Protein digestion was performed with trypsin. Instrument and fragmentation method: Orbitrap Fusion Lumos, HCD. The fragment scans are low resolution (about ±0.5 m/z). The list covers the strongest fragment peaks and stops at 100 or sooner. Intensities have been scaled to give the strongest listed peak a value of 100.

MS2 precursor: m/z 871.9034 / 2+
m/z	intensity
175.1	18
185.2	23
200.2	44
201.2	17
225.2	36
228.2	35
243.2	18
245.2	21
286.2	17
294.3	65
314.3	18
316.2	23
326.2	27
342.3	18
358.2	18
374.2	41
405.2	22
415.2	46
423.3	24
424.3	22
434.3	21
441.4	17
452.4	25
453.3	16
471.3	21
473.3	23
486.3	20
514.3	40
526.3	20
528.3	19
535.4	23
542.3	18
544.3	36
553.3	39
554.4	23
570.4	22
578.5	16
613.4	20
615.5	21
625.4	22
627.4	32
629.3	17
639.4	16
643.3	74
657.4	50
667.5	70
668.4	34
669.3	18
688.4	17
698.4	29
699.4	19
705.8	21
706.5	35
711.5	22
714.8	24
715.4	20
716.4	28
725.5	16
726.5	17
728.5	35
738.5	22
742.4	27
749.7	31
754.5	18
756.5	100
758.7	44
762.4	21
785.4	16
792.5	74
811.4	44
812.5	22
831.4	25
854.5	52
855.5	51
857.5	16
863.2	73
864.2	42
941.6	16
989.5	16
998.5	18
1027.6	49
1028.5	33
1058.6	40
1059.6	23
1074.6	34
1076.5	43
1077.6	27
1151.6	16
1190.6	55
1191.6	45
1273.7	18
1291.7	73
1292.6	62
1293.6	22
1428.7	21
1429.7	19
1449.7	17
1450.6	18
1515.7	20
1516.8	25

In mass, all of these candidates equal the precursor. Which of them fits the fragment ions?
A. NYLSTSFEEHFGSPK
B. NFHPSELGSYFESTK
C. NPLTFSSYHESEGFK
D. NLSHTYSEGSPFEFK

Choice D, NLSHTYSEGSPFEFK. b and y ions matched in the spectrum: 3 for A, 1 for B, 4 for C and 22 for D.

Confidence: 99%
Matched peaks: {"200.2": "a2", "228.2": "b2", "294.3": "y2", "405.2": "y3-H2O", "423.3": "y3", "434.3": "b4-H2O", "452.4": "b4", "514.3": "y9++", "535.4": "b5-H2O", "553.3": "b5", "570.4": "y4", "667.5": "y5", "668.4": "y5 13C", "688.4": "a6", "698.4": "b6-H2O", "716.4": "b6", "754.5": "y6", "758.7": "y13++", "785.4": "b7-H2O", "811.4": "y7", "812.5": "y7 13C", "863.2": "precursor-H2O++", "989.5": "b9", "1027.6": "y9", "1028.5": "y9 13C", "1076.5": "b10", "1077.6": "b10 13C", "1190.6": "y10", "1191.6": "y10 13C", "1291.7": "y11", "1292.6": "y11 13C", "1428.7": "y12", "1429.7": "y12 13C", "1449.7": "b13", "1450.6": "b13 13C", "1515.7": "y13"}